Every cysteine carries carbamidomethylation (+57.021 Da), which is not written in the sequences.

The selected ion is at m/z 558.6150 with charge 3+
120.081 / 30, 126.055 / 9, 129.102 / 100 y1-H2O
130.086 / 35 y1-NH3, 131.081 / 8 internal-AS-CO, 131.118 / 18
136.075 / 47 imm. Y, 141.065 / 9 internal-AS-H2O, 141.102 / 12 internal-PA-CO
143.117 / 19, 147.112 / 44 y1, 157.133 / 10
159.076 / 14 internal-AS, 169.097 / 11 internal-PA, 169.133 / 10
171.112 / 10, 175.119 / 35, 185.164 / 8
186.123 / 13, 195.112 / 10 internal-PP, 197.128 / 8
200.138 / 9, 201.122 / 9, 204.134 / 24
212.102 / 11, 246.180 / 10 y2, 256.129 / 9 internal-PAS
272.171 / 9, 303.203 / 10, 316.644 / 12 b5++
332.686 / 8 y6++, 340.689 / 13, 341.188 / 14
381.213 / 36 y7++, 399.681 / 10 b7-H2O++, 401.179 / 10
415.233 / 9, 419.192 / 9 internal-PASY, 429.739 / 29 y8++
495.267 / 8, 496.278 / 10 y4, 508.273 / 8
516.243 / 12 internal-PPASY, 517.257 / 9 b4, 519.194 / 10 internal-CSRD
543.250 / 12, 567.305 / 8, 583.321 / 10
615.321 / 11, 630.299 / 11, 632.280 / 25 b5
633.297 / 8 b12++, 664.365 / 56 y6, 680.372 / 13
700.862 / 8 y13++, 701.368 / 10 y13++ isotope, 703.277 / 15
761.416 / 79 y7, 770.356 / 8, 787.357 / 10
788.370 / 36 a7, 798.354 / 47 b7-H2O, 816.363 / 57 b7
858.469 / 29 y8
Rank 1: LCSRDPSPPPASYVK - secure
Elemental formula: C73H116N20O23S | Explained intensity: 67% | Cleavages seen: 10 of 14 | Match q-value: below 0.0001 | Organism: Phaeodactylum tricornutum | Stretches of unproven order: L1-C2, S3-R4, P6-S7, P10-A11

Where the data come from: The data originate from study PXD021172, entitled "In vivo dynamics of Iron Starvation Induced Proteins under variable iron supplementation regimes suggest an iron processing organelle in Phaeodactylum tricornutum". The material is from Phaeodactylum tricornutum. The sample: material: cells. Proteolysis was carried out with trypsin. Acquired on Q Exactive Plus.